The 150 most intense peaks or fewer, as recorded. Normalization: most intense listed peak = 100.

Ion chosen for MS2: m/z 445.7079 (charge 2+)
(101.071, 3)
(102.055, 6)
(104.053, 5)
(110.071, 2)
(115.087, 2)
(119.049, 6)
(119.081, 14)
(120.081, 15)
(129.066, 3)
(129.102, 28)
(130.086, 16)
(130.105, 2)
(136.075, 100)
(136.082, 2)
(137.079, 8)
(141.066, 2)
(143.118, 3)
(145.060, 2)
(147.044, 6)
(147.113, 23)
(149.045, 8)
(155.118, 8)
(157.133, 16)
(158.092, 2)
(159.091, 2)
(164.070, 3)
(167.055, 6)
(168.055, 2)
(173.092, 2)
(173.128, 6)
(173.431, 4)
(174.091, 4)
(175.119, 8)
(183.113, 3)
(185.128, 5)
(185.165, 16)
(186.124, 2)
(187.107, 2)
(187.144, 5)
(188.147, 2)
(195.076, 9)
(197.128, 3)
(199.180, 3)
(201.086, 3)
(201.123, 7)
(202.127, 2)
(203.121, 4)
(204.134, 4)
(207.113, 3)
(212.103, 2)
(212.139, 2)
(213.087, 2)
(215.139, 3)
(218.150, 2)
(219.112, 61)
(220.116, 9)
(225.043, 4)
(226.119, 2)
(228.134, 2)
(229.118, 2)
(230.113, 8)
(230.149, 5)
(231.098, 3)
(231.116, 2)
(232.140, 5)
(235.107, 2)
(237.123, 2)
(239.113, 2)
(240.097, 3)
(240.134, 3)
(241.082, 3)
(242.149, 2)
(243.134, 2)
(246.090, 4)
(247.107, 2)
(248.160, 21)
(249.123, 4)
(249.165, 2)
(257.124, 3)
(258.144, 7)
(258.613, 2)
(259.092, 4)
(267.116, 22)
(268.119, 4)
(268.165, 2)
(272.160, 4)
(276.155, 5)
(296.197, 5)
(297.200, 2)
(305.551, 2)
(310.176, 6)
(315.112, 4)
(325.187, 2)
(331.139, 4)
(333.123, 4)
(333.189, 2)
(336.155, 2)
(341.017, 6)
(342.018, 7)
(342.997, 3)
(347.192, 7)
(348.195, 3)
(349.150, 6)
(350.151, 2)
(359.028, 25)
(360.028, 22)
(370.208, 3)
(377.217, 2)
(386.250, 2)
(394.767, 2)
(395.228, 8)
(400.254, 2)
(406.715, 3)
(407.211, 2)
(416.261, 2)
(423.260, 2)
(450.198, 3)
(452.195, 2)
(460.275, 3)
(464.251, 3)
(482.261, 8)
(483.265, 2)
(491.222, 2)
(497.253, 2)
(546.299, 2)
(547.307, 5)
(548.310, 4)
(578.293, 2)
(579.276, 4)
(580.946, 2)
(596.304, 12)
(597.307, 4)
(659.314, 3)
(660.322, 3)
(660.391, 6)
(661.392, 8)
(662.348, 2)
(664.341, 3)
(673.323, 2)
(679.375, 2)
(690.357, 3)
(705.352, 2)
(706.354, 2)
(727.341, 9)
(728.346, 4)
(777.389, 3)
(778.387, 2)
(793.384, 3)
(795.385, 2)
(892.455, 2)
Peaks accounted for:
136.075 → immonium Y
129.102 → y1-H2O
147.113 → y1
267.116 → a2
248.160 → y2
130.086 → y1-NH3
120.081 → immonium F
596.304 → y5
727.341 → y6
482.261 → y4
395.228 → y3
137.079 → immonium Y M+1
349.150 → int(NSF)
104.053 → immonium M
230.149 → y2-H2O
597.307 → y5 M+1
315.112 → int(MNS-H2O)
728.346 → y6 M+1
333.123 → int(MNS)
331.139 → int(NSF-H2O)
579.276 → y5-NH3
268.119 → a2 M+1
464.251 → y4-H2O
450.198 → int(NSFT)
483.265 → y4 M+1
377.217 → y3-H2O
336.155 → int(SFT)
578.293 → y5-H2O
130.105 → y1-H2O M+1
249.165 → y2 M+1
350.151 → int(NSF) M+1
ID: YMNSFTK (prob. 99%)
Formula: C40H59N9O12S
Calculated monoisotopic mass: 889.4004 Da
Precursor mass error: +1.0 ppm
Explained intensity: 38%
Backbone bonds with an ion: 6 of 6
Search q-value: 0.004
Neutral mass: 889.401 Da
Order taken from the database: none

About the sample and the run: Protease for the digest: trypsin. Recorded with HCD fragmentation (instrument: Orbitrap Fusion).